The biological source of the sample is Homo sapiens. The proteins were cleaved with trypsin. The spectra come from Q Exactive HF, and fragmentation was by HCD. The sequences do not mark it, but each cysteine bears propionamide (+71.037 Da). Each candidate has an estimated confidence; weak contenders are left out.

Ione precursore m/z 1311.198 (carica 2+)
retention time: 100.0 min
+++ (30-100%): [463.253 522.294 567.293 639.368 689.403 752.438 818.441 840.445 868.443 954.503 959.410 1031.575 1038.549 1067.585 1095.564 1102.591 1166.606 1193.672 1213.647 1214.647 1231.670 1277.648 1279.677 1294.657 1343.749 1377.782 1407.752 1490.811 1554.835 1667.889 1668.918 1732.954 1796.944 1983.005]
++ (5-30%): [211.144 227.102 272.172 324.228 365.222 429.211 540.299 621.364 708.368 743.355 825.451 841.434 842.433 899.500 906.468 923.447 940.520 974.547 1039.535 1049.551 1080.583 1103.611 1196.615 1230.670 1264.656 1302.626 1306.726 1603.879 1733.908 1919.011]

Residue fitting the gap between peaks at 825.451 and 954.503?
Subtraction gives 129.052, which matches the residue mass of glutamate (E) (129.043).

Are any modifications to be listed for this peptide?
Yes; oxidation on M21.

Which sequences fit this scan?
VSEPLLWELFLQAGPVVNTHM(ox)PK [near certain]

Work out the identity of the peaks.
324.228 = internal PLL, 621.364 = b6-H2O, 639.368 = b6, 743.355 = y6, 752.438 = internal PLLWEL, 825.451 = b7, 842.433 = y7, 954.503 = b8, 974.547 = y9-CH4SO, 1031.575 = y10-CH4SO, 1038.549 = y9, 1039.535 = y18-H2O++, 1049.551 = b9-H2O, 1067.585 = b9, 1095.564 = y10, 1166.606 = y11, 1196.615 = b10-H2O, 1214.647 = b10, 1230.670 = y12-CH4SO, 1231.670 = y12-CH4SO iso1, 1277.648 = y12-NH3, 1294.657 = y12, 1343.749 = y13-CH4SO, 1407.752 = y13, 1490.811 = y14-CH4SO, 1554.835 = y14, 1667.889 = y15, 1732.954 = y16-CH4SO, 1796.944 = y16, 1983.005 = y17

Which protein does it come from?
Splicing factor 3B subunit 4 (SF3B4, Q15427), residues 24 to 46.

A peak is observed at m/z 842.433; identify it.
Assignment for m/z 842.433: y7, i.e. the last 7 residues (VNTHMPK), charge 1+.